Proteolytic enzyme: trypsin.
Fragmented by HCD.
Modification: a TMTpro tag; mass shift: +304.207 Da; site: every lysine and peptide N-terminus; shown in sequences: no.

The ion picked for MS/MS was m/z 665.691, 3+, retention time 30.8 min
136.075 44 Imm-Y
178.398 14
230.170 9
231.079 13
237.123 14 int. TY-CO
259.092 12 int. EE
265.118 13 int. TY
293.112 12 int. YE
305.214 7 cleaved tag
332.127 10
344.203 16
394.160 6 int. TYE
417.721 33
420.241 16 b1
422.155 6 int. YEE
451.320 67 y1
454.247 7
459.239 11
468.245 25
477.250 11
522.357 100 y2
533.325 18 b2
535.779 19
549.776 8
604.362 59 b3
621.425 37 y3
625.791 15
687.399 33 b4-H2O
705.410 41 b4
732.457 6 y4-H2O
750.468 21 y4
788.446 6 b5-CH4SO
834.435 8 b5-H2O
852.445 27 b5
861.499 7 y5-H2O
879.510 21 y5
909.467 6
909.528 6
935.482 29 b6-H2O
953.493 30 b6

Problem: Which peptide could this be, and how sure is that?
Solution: DLATM[Oxidation]TYEEVAK
Probability correct: 0.99